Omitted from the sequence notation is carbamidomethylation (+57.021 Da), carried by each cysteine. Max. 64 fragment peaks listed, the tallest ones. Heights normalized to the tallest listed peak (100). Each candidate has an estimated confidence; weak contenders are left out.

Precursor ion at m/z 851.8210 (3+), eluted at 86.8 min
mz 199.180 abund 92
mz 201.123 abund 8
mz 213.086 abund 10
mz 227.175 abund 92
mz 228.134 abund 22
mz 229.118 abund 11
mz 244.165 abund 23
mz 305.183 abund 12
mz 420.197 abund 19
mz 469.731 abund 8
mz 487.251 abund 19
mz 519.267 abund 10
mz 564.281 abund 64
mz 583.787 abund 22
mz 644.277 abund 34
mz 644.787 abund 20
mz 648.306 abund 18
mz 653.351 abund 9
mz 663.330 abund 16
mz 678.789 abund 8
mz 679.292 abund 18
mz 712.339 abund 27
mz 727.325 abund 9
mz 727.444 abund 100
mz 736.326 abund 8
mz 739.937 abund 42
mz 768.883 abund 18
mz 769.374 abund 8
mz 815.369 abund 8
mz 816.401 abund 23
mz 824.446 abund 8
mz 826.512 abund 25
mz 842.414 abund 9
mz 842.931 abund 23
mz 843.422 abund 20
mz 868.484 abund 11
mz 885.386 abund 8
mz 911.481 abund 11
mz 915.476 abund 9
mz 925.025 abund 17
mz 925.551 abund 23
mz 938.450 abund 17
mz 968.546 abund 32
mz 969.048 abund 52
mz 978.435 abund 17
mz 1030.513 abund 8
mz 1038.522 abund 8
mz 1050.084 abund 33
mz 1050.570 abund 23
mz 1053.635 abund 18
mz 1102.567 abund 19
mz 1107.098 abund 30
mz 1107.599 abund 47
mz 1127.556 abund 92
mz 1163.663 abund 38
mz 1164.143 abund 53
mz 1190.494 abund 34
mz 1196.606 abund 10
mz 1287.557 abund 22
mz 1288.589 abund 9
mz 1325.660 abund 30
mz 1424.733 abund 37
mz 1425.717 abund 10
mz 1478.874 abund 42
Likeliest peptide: IIINYSLEQPSQLQVVPQNLKK via the M+1 peak
Confidence: 0.90
Other possibilities: none
Modifications: none; Formula: C116H194N30O34; Share of listed intensity explained: 39%; Backbone bonds with an ion: 10 of 21; Protein match: Zinc finger E-box-binding homeobox 1 (ZEB1, P37275); Taxon: Homo sapiens; Observed mass: 2552.441 Da (M+1 peak)
Ions assigned: 727.444 y6+ | 227.175 b2+ | 199.180 a2+ | 969.048 y17++ isotope | 1107.599 y19++ isotope | 1478.874 y13+ | 739.937 y13++ | 1050.084 y18++ | 968.546 y17++ | 1107.098 y19++ | 826.512 y7+ | 1053.635 y9+ | 925.025 y16++ | 868.484 y15++

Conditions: Organism(s): Homo sapiens. Sample conditions: strain: U2OS; extract: His10-SUMO-2 conjugate purification (denaturing). The peptides come from proteins digested with trypsin. Peptide fragmentation: HCD.